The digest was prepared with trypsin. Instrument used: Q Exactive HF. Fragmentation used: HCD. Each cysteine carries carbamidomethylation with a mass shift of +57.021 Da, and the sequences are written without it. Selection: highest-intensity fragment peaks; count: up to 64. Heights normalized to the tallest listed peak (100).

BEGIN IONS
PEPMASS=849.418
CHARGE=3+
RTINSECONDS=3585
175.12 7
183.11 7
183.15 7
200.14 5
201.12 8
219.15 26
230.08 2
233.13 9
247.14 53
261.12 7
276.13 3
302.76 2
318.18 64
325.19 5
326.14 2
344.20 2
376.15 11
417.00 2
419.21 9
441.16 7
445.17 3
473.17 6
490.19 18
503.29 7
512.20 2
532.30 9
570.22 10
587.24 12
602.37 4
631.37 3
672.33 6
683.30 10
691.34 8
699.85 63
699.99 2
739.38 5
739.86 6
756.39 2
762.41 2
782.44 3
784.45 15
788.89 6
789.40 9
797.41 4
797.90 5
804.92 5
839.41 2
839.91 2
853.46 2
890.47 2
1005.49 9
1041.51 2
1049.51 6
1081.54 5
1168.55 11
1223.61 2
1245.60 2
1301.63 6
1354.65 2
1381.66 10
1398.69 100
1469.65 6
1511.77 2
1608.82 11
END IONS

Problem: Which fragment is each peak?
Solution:
| m/z | ion |
|---|---|
| 175.12 | y(1) +R |
| 503.29 | y(4) +NTL |
| 602.37 | y(5) +V |
| 853.46 | y(7) +NH |
| 1081.54 | y(9) +NN |
| 1301.63 | y(11) +GY |
| 1398.69 | y(12) +P |
| 699.85 | y(12) 2+ |
| 1511.77 | y(13) +I |
| 756.39 | y(13) 2+ |
| 1608.82 | y(14) +P |
| 804.92 | y(14) 2+ |
| 1049.51 | y(18) 2+ |
| 247.14 | b(2) +VF |
| 318.18 | b(3) +A |
| 1245.60 | b(11) |
| 1381.66 | y(12)-NH3 |
| 691.34 | b(6)-H2O |
| 219.15 | a(2) |
| 230.08 | int. DN |
| 233.13 | int. PY-CO |
| 261.12 | int. PY |
| 325.19 | int. NPI |
| 376.15 | int. PYD |
| 490.19 | int. PYDN |
| 587.24 | int. PYDNP |

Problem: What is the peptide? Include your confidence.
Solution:
  VFAMPYDNPIPGYNNNHVNTLR	0.99